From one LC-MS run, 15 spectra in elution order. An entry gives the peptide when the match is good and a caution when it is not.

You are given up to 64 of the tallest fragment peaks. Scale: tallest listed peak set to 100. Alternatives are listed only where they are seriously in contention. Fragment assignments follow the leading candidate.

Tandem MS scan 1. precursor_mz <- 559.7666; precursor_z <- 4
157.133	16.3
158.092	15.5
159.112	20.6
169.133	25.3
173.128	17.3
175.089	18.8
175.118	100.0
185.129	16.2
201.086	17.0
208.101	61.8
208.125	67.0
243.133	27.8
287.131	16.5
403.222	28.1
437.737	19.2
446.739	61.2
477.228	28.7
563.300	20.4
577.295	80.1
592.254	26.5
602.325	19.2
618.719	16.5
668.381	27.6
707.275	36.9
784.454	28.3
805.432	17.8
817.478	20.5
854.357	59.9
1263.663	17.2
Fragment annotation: 477.228: y4 | 592.254: y5 | 707.275: y6 | 668.381: b6 | 805.432: b7 | 403.222: b7(2+) | 446.739: b8(2+) | 577.295: b10(2+) | 437.737: b8-18(2+)
Sequence: RIINNGHSFNVEFDDSQDK picked at isotope +1, probability 0.90
Share of listed intensity explained: 35%; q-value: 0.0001

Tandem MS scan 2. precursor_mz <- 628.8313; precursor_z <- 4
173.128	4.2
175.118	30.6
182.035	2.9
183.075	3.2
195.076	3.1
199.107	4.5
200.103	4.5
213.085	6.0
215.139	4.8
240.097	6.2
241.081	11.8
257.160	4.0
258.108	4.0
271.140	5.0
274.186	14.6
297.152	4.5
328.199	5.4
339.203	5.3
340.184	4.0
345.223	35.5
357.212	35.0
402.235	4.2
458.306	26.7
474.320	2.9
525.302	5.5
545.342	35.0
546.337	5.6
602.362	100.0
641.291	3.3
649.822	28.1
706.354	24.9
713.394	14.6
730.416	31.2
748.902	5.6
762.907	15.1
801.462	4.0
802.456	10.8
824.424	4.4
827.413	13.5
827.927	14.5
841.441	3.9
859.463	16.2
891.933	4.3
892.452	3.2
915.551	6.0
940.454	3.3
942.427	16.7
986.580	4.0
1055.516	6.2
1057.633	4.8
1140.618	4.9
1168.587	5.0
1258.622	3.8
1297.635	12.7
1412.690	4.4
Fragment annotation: 175.118: y1 | 274.186: y2 | 345.223: y3 | 458.306: y4 | 545.342: y5 | 602.362: y6 | 730.416: y7 | 859.463: y8 | 357.212: b3 | 525.302: b5 | 649.822: b12(2+) | 706.354: b13(2+) | 762.907: b14(2+) | 827.413: b15(2+) | 891.933: b16(2+) | 257.160: y2-17 | 328.199: y3-17 | 713.394: y7-17 | 841.441: y8-18 | 339.203: b3-18 | 340.184: b3-17 | 200.103: int(AQ) | 213.085: int(DP) | 240.097: int(EQ-18) | 258.108: int(EQ) | 297.152: int(PAQ)
Sequence: KLDPAQSASREN[Deamidated]LLEEQGSIAVR, probability 0.75 / KLDPAQ[Deamidated]SASRENLLEEQGSIAVR, probability 0.20
Same sequence; the site is what is uncertain.

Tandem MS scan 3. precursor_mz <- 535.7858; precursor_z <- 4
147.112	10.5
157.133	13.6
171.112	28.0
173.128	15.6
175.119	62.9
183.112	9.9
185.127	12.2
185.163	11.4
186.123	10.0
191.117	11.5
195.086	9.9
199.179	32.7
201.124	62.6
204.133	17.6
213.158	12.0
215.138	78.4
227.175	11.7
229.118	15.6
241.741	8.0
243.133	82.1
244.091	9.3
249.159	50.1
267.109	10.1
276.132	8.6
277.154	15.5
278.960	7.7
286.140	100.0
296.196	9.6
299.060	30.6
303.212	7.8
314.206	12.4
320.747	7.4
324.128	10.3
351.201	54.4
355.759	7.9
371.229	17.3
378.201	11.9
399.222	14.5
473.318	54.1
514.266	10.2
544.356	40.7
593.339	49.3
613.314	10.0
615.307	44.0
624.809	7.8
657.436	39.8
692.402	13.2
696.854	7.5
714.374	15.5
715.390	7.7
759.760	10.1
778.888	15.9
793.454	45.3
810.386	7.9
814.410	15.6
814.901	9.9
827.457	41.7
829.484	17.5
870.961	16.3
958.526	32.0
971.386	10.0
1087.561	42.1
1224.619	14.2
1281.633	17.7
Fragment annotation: 175.119: y1 | 303.212: y2 | 473.318: y4 | 544.356: y5 | 657.436: y6 | 829.484: y8 | 958.526: y9 | 1087.561: y10 | 1224.619: y11 | 1281.633: y12 | 778.888: y14(2+) | 814.410: y15(2+) | 870.961: y16(2+) | 171.112: b2 | 286.140: b3 | 399.222: b4 | 696.854: y13-17(2+) | 371.229: a4 | 324.128: int(GHE)
Sequence: IGDLLAFQGHEEGDLAGLKR picked at isotope +1, probability 0.99
Share of listed intensity explained: 37%; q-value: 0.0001

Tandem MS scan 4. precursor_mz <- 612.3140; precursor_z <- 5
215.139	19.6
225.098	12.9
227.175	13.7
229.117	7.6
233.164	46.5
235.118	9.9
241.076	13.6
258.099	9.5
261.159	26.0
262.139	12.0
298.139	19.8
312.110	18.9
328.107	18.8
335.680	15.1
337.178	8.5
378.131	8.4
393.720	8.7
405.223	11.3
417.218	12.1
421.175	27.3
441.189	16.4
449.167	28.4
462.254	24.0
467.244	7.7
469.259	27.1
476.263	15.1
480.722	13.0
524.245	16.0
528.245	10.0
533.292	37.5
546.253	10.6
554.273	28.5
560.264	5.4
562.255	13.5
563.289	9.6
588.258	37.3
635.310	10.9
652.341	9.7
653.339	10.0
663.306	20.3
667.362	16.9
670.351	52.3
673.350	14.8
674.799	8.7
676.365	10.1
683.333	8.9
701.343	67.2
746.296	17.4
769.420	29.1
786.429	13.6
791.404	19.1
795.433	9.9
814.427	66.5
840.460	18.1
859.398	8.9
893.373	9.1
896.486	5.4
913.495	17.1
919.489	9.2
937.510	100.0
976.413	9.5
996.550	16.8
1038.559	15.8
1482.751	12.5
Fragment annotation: 262.139: y2 | 462.254: y4 | 533.292: y5 | 670.351: y6 | 335.680: y6(2+) | 769.420: y7 | 840.460: y8 | 937.510: y9 | 469.259: y9(2+) | 1038.559: y10 | 1482.751: y14 | 261.159: b2 | 588.258: b5 | 701.343: b6 | 814.427: b7 | 913.495: b8 | 652.341: y6-18 | 467.244: b4-18 | 683.333: b6-18 | 233.164: a2 | 560.264: a5 | 673.350: a6 | 786.429: a7 | 215.139: int(TL) | 225.098: int(SH) | 227.175: int(LL) | 229.117: int(LD) | 235.118: int(HP) | 241.076: int(HC) | 298.139: int(PAE) | 312.110: int(ACH) | 328.107: int(SHC) | 378.131: int(CHH) | 405.223: int(PAVH) | 441.189: int(LSHC) | 449.167: int(ACHH) | 476.263: int(PAVHA) | 546.253: int(PAEFT) | 563.289: int(PAVHAS)
Sequence: FLSHCLLVTLACHHPAEFTPAVHASLDK, probability 0.99
Share of listed intensity explained: 73%; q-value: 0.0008

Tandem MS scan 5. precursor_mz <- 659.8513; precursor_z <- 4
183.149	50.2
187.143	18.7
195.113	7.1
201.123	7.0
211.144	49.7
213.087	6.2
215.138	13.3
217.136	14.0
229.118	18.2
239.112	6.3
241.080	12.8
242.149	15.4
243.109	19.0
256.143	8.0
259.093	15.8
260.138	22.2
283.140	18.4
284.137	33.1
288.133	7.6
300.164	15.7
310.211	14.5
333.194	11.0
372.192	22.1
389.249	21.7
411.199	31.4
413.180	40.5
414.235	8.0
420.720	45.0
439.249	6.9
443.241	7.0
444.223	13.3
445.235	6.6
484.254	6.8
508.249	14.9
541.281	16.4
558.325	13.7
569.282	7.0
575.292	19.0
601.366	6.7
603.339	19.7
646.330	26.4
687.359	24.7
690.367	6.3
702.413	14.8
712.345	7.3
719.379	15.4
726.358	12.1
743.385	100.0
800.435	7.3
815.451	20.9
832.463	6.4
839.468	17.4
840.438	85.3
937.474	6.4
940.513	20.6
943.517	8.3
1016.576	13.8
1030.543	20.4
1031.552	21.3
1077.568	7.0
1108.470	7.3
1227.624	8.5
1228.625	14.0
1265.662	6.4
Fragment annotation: 333.194: y2 | 575.292: y4 | 646.330: y5 | 743.385: y6 | 372.192: y6(2+) | 840.438: y7 | 420.720: y7(2+) | 260.138: b2 | 687.359: b5 | 815.451: b6 | 1227.624: b9 | 719.379: b11(2+) | 1030.543: b17(2+) | 443.241: y3-18 | 444.223: y3-17 | 726.358: y6-17 | 484.254: b4-17 | 541.281: b8-17(2+) | 937.474: b15-18(2+) | 183.149: int(PL-28) | 195.113: int(PP) | 201.123: int(VE-28) | 211.144: int(PL) | 229.118: int(VE) | 241.080: int(EE-18) | 242.149: int(IQ) | 243.109: int(NQ) | 256.143: int(PW-28) | 259.093: int(EE) | 283.140: int(PAN) | 284.137: int(PW) | 310.211: int(PLV) | 411.199: int(PANQ) | 413.180: int(PWE) | 508.249: int(PPANQ) | 1228.625: b9+i
Sequence: KMIQWKPWEPLVEEPPANQWK picked at isotope +2, probability 0.99
Share of listed intensity explained: 73%; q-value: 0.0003

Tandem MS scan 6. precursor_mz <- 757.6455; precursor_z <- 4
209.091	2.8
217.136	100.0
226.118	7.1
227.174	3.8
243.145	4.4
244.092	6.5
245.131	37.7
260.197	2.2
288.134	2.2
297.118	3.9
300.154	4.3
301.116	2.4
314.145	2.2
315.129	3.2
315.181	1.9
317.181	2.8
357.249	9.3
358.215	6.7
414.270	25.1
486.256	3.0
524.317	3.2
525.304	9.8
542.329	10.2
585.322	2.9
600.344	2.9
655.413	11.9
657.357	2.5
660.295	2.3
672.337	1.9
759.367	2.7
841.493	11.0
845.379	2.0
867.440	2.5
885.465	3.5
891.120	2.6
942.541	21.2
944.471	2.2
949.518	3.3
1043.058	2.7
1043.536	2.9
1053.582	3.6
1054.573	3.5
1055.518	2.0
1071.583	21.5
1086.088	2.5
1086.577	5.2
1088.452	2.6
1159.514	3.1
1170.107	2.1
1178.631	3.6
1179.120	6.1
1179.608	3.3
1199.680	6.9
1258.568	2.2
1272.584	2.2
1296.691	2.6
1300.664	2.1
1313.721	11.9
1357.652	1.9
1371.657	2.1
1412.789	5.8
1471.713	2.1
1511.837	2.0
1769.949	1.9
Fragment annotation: 260.197: y2 | 357.249: y3 | 414.270: y4 | 542.329: y5 | 655.413: y6 | 841.493: y7 | 942.541: y8 | 1071.583: y9 | 1199.680: y10 | 600.344: y10(2+) | 1313.721: y11 | 657.357: y11(2+) | 1412.789: y12 | 1769.949: y15 | 885.465: y15(2+) | 949.518: y16(2+) | 1086.088: y18(2+) | 1178.631: y20(2+) | 245.131: b2 | 358.215: b3 | 672.337: b6 | 891.120: b23(3+) | 525.304: y5-17 | 1053.582: y9-18 | 1296.691: y11-17 | 1170.107: y20-17(2+) | 217.136: a2 | 227.174: int(LL) | 243.145: int(NK) | 244.092: int(DQ) | 288.134: int(TW) | 300.154: int(LAD) | 301.116: int(DQG) | 314.145: int(QGQ) | 315.129: int(ADQ) | 315.181: int(WK) | 486.256: int(KEEV)
Sequence: MLLADQGQSWKEEVVNKETWLQGPLK, probability 0.75

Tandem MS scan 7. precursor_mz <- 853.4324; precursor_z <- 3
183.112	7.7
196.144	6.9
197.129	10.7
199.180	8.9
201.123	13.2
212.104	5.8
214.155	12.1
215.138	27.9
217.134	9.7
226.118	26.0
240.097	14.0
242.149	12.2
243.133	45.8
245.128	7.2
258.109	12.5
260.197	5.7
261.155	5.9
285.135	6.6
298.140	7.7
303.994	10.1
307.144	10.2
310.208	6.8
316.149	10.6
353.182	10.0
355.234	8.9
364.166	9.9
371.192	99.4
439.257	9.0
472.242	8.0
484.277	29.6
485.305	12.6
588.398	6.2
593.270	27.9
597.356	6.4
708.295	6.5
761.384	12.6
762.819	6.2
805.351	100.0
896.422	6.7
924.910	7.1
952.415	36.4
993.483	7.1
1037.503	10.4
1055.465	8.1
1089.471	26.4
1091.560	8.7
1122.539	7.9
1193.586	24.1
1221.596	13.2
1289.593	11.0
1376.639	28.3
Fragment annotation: 307.144: y2 | 364.166: y3 | 593.270: y6 | 708.295: y7 | 805.351: y8 | 952.415: y9 | 1089.471: y10 | 1289.593: y12 | 1376.639: y13 | 1037.503: y20(2+) | 243.133: b2 | 371.192: b3 | 484.277: b4 | 597.356: b5 | 353.182: b3-18 | 215.138: a2 | 183.112: int(LS-18) | 201.123: int(LS) | 214.155: int(QL-28) | 217.134: int(FP-28) | 240.097: int(EQ-18) | 242.149: int(QL) | 245.128: int(FP) | 258.109: int(EQ) | 285.135: int(HF) | 298.140: int(LSD-18) | 316.149: int(LSD) | 355.234: int(QLI)
Sequence: LEQLILSDVGISSLHFPDAGTGC[Carbamidomethyl]K picked at isotope +1, probability 0.99
Share of listed intensity explained: 73%; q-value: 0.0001

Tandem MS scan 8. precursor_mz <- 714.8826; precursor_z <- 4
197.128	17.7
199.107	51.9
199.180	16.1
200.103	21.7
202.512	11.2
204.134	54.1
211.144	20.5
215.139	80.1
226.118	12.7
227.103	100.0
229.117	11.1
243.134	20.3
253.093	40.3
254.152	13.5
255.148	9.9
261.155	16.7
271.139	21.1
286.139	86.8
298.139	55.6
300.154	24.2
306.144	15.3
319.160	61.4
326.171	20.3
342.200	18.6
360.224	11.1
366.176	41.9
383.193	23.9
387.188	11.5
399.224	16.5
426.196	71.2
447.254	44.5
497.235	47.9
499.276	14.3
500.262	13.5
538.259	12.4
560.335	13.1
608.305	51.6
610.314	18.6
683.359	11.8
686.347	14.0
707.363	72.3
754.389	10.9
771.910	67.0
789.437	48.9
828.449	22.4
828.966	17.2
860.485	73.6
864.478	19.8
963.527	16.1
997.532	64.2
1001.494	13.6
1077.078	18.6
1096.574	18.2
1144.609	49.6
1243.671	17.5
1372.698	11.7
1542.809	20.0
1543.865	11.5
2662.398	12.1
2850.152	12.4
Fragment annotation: 204.134: y2 | 319.160: y3 | 447.254: y4 | 560.335: y5 | 789.437: y8 | 860.485: y9 | 997.532: y10 | 499.276: y10(2+) | 1144.609: y11 | 1243.671: y12 | 1372.698: y13 | 1542.809: y15 | 771.910: y15(2+) | 828.449: y16(2+) | 963.527: y19(2+) | 286.139: b3 | 399.224: b4 | 500.262: b5 | 1001.494: b10 | 686.347: b7-18 | 271.139: int(AQA) | 298.139: int(PEA) | 300.154: int(GLE) | 306.144: int(TGF) | 342.200: int(VEI) | 426.196: int(PEAQ) | 497.235: int(PEAQA) | 610.314: int(PEAQAL)
Sequence: GVEITGFPEAQALGLEVFHAGTALKDGK picked at isotope +1, probability 0.99
Share of listed intensity explained: 55%; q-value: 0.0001

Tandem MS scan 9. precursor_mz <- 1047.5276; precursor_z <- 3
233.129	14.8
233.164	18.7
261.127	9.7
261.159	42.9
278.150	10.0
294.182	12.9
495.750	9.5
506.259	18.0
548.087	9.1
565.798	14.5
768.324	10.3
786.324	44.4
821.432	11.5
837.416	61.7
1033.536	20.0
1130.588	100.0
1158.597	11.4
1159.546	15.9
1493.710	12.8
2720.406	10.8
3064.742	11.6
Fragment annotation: 278.150: y2 | 837.416: y7 | 1033.536: y9 | 1130.588: y10 | 565.798: y10(2+) | 261.159: b2 | 261.127: y2-17 | 233.164: a2 | 294.182: int(PPV) | 506.259: int(PPVPD)
Sequence: LFLPTQSQEDPYLSIYNPPVPDFTVMK picked at isotope +1, probability 0.50 / LFLPTQSQEDPYLSIYN[Deamidated]PPVPDFTVMK, probability 0.10
Either deamidation, or the instrument picked a heavier isotope.

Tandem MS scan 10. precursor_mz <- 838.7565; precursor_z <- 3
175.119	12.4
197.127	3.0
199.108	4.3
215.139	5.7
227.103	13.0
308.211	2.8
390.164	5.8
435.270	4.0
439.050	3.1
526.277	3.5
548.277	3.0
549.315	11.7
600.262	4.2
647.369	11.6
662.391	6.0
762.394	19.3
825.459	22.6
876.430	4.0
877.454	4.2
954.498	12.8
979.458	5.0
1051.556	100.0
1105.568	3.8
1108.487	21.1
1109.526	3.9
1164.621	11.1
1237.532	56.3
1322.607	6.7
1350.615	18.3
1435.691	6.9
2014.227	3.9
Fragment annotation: 175.119: y1 | 435.270: y3 | 549.315: y4 | 662.391: y5 | 825.459: y6 | 954.498: y7 | 1051.556: y8 | 526.277: y8(2+) | 647.369: b5 | 762.394: b6 | 876.430: b7 | 979.458: b8 | 1108.487: b9 | 1237.532: b10 | 1350.615: b11 | 199.108: int(PE-28) | 227.103: int(PE) | 390.164: int(PEY)
Sequence: RVFIMDNCEELIPEYLNFIR, probability 0.99
Share of listed intensity explained: 84%; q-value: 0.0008

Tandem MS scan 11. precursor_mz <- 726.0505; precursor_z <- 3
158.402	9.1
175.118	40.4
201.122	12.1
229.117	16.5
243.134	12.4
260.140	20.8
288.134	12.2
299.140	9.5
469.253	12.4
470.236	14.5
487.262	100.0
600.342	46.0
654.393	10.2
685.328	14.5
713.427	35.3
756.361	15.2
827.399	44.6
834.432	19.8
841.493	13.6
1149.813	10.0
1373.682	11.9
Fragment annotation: 175.118: y1 | 487.262: y4 | 600.342: y5 | 713.427: y6 | 841.493: y7 | 288.134: b2 | 469.253: y4-18 | 470.236: y4-17 | 260.140: a2 | 201.122: int(VT)
Sequence: TWWNQFSVTALQLLPTNR picked at isotope +1, probability 0.80 / TWWN[Deamidated]QFSVTALQLLPTNR, probability 0.05
Either deamidation, or the instrument picked a heavier isotope.

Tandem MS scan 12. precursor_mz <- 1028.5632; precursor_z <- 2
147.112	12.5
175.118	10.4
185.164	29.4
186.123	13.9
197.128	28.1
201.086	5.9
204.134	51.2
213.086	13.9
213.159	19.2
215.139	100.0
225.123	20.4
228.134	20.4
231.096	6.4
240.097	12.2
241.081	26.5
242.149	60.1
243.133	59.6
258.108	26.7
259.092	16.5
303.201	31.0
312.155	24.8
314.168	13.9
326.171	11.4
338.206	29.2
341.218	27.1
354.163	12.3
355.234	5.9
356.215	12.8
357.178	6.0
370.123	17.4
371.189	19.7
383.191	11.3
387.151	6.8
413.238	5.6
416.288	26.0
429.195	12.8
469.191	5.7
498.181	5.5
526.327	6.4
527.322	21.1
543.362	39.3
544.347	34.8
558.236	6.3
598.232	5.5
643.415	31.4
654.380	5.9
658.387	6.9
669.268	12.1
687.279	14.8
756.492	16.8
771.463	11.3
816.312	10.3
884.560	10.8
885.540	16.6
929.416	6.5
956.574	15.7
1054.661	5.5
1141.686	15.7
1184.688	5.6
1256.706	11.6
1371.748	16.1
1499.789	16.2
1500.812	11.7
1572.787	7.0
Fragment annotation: 175.118: y1 | 543.362: y5 | 658.387: y6 | 771.463: y7 | 884.560: y8 | 1054.661: y10 | 1141.686: y11 | 1256.706: y12 | 1371.748: y13 | 1499.789: y14 | 213.159: b2 | 526.327: y5-17 | 185.164: a2
Sequence: LVETLQDDSGLLLDALLAR picked at isotope +1, probability 0.95
Share of listed intensity explained: 17%; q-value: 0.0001

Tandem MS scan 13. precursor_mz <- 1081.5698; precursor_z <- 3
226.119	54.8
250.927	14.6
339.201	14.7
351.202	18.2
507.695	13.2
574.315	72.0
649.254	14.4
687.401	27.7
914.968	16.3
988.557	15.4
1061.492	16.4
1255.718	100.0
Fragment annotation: 574.315: y5 | 687.401: y6 | 988.557: y9 | 1255.718: y12 | 226.119: int(PQ) | 339.201: int(PQL)
Sequence: VDPQLAN[Deamidated]GHLSYFLGAIGMPGLTSLIGIQEK picked at isotope +2, probability 0.50 / VDPQLANGHLSYFLGAIGMPGLTSLIGIQEK picked at isotope +3, probability 0.05
Either deamidation, or the instrument picked a heavier isotope.

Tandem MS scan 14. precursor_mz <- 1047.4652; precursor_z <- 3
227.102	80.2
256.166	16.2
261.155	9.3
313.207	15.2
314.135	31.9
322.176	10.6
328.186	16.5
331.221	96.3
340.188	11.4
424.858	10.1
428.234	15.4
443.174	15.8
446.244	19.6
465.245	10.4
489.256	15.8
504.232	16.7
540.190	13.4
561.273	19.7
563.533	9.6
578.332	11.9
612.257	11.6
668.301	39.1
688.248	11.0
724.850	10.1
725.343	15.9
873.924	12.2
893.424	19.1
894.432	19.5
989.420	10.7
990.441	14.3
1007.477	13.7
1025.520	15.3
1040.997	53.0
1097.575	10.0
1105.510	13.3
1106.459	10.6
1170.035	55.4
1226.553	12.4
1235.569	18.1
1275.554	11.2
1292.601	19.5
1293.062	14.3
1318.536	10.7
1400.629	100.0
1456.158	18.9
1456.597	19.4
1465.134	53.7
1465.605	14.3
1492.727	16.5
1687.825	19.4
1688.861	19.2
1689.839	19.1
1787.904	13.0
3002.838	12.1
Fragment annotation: 331.221: y2 | 446.244: y3 | 561.273: y4 | 1007.477: y8 | 504.232: y8(2+) | 668.301: y12(2+) | 724.850: y13(2+) | 1040.997: y18(2+) | 1105.510: y19(2+) | 1170.035: y20(2+) | 1235.569: y21(2+) | 1292.601: y22(2+) | 1400.629: y24(2+) | 1465.134: y25(2+) | 340.188: b3 | 428.234: y3-18 | 990.441: y8-17 | 1226.553: y21-18(2+) | 1456.158: y25-18(2+) | 1456.597: y25-17(2+) | 322.176: b3-18 | 227.102: int(PE) | 314.135: int(PES)
Sequence: LPESENMEEFWAN[Deamidated]LIGGVDMVTDDDRR picked at isotope +1, probability 0.90
Share of listed intensity explained: 63%

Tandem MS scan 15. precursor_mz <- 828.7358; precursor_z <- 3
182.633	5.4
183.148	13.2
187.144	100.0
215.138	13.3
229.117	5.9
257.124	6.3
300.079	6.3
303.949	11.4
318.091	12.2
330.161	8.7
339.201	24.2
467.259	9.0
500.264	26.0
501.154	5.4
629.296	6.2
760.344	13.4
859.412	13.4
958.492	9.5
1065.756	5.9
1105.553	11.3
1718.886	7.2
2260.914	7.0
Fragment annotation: 500.264: y4 | 629.296: y5 | 760.344: y6 | 859.412: y7 | 958.492: y8 | 1105.553: y9 | 1718.886: y14 | 215.138: b2 | 330.161: b3 | 187.144: a2 | 229.117: int(LD) | 257.124: int(QQ) | 300.079: int(DSD-18) | 318.091: int(DSD) | 339.201: int(PLQ) | 467.259: int(PLQQ) | 501.154: int(MEHC)
Sequence: TLDSDYAPLQQFFVVMEHCLK, probability 0.90
Share of listed intensity explained: 87%; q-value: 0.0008

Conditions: The sample is from Felis catus. Tissue homogenized in 8 M urea, reduced (TCEP), alkylated (iodoacetamide), trypsin digested, C18 cleaned; nanoLC DDA on Q Exactive HF, mostly 4 h gradients, three replicate runs per tissue. Sample conditions: material: brain tissue; health: healthy. Digestion of the proteins employed trypsin. Note that the data were acquired on Q Exactive HF with HCD fragmentation.